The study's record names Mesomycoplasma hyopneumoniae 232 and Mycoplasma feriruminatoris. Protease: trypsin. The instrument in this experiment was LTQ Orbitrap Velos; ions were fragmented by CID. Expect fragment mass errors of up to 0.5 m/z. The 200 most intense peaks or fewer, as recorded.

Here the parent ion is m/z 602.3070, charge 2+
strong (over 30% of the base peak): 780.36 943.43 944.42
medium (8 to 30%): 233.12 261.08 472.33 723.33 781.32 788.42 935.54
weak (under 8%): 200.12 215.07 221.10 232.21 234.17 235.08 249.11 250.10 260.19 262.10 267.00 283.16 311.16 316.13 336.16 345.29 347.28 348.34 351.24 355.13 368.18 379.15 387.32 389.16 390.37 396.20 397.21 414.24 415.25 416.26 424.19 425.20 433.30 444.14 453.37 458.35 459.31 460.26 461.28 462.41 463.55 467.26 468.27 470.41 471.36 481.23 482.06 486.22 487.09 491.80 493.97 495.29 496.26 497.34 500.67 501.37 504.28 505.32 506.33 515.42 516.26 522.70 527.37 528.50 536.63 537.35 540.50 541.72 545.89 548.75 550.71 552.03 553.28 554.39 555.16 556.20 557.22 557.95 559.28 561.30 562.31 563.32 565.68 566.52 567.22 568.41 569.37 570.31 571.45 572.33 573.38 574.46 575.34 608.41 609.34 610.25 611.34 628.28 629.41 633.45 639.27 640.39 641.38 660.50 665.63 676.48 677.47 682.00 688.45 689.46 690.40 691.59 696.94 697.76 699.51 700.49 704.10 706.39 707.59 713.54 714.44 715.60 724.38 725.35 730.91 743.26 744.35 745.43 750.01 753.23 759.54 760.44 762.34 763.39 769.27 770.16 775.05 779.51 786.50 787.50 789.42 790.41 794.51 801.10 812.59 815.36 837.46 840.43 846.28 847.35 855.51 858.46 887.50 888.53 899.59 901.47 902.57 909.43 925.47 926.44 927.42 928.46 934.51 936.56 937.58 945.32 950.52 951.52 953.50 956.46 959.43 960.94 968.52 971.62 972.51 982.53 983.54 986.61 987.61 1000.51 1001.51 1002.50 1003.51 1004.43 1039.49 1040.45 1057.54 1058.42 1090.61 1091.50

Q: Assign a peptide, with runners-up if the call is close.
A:
#1 LFYGDFNSLK (almost certain)

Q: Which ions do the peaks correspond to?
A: a2 = 233.12 | b2 = 261.08 | y3 = 347.28 | a3 = 396.20 | b3 = 424.19 | b3 isotope = 425.20 | y4 = 461.28 | y4 isotope = 462.41 | y8++ = 472.33 | y9++ = 545.89 | y5 = 608.41 | y5 isotope = 609.34 | y6 = 723.33 | y6 isotope = 724.38 | y7 = 780.36 | y7 isotope = 781.32 | y8 = 943.43 | y9 = 1090.61 | y9 isotope = 1091.50

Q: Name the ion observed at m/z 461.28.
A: m/z: 461.28 | Ion: y4 | Description: the last 4 residues (NSLK), charge 1+